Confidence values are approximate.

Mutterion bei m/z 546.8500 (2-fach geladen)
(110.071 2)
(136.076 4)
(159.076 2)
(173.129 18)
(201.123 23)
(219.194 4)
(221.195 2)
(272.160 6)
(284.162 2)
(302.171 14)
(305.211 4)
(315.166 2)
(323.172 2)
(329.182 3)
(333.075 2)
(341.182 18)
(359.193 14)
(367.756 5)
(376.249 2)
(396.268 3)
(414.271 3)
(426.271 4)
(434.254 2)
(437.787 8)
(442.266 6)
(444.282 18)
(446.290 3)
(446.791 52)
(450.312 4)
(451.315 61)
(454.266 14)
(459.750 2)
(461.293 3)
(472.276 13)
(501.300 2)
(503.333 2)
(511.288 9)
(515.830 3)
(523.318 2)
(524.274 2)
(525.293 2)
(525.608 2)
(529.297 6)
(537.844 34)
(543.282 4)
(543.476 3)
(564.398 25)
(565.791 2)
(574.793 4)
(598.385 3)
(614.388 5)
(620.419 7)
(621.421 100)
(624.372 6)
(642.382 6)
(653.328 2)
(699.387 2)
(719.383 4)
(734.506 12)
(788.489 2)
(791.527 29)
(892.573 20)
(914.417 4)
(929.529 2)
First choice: SLTGLGLK[iTRAQ8plex] - 99%
Modifications: an iTRAQ 8-plex tag on K8 | Formula: C42[13C]7H89N12[15N]O14 | Calculated monoisotopic mass: 1091.6857 Da | Precursor mass error: -0.2 ppm | Matched intensity: 85% | From protein: Large ribosomal subunit protein bL12c (rpl12, A0T0C0) | Protein positions: 82-89 | Species: Phaeodactylum tricornutum | Neutral mass: 1091.685 Da | Stretches of unproven order: none
Labelled peaks: 159.076 int(TG), 173.129 a2, 201.123 b2, 272.160 int(LTG), 284.162 b3-H2O, 302.171 b3, 305.211 tag ion, 329.182 int(TGLG), 341.182 b4-H2O, 359.193 b4, 367.756 y4^2, 396.268 y5^2, 437.787 y6-H2O^2, 444.282 a5, 446.791 y6^2, 451.315 y1, 454.266 b5-H2O, 472.276 b5, 501.300 a6, 503.333 y7^2, 511.288 b6-H2O, 529.297 b6, 537.844 precursor-H2O^2, 564.398 y2, 614.388 a7, 621.421 y3, 624.372 b7-H2O, 642.382 b7, 734.506 y4, 791.527 y5, 892.573 y6

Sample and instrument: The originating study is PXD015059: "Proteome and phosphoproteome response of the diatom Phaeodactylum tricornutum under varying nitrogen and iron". This one is from Phaeodactylum tricornutum. The peptides result from digestion with trypsin. The instrument in this experiment was LTQ Orbitrap Velos.